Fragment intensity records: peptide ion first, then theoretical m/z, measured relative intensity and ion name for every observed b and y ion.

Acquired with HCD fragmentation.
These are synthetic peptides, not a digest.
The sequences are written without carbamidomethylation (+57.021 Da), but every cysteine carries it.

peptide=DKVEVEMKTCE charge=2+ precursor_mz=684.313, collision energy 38
148.060	59	y1
244.129	100	b2
308.091	62	y2
343.198	84	b3
409.139	29	y3
472.240	31	b4
537.234	66	y4
571.309	12	b5
668.274	41	y5
700.351	14	b6
797.317	19	y6
831.392	5	b7
896.385	16	y7
1025.428	14	y8
1124.496	7	y9

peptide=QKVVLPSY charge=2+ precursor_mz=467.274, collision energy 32
182.081	98	y1
257.161	8	b2
269.113	57	y2
333.221	3	b6 2+
356.229	19	b3
366.166	100	y3
376.737	2	b7 2+
455.298	13	b4
479.250	11	y4
568.382	32	b5
665.434	2	b6
752.466	7	b7
805.482	2	y7

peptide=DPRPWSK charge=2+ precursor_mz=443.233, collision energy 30
147.113	4	y1
234.145	3	y2
385.719	100	y6 2+
517.277	3	y4

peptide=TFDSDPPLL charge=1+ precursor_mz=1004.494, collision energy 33
245.186	3	y2
249.123	5	b2
342.239	22	y3
364.150	3	b3
439.292	100	y4
451.182	1	b4
566.209	1	b5
663.262	1	b6
760.315	2	b7
873.399	3	b8

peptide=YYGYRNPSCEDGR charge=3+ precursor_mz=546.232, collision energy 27
232.140	7	y2
327.134	5	b2
410.666	2	y7 2+
476.210	2	y4
627.270	4	y10 2+
636.241	6	y5
655.781	100	y11 2+
723.273	1	y6
737.312	28	y12 2+
817.363	2	b6
820.325	1	y7

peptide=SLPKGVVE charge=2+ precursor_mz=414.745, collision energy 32
148.060	69	y1
201.123	28	b2
247.129	18	y2
314.687	19	y6 2+
403.219	3	y4
483.293	7	b5
531.314	17	y5
582.361	27	b6
628.366	100	y6
681.429	3	b7

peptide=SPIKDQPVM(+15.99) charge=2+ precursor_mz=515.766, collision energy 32
166.053	100	y1
185.092	18	b2
265.122	13	y2
298.176	12	b3
335.182	7	b6 2+
362.174	33	y3
383.708	29	b7 2+
426.271	5	b4
433.243	3	b8 2+
472.250	20	y8 2+
490.233	2	y4
541.298	9	b5
669.357	64	b6
733.355	18	y6
766.409	4	b7
846.439	14	y7
865.478	17	b8
943.492	1	y8

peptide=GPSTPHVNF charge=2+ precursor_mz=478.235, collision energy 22
155.081	37	b2
166.086	100	y1
242.114	15	b3
280.129	20	y2
343.161	13	b4
379.198	5	y3
395.696	18	b8 2+
401.198	3	y7 2+
449.725	34	y8 2+
516.257	9	y4
577.273	6	b6
613.309	65	y5
676.341	10	b7
714.357	25	y6
790.384	38	b8
801.389	81	y7

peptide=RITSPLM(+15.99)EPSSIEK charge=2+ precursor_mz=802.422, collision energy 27
147.113	43	y1
270.192	4	b2
276.155	54	y2
389.239	15	y3
458.272	27	b4
472.747	9	b8 2+
476.271	9	y4
521.273	12	b9 2+
564.790	5	b10 2+
660.356	77	y6
668.409	15	b6
729.369	15	b13 2+
789.399	6	y7
815.444	26	b7
944.487	100	b8
1128.572	9	b10
1146.571	14	y10
1215.604	20	b11
1328.688	43	b12
1457.730	36	b13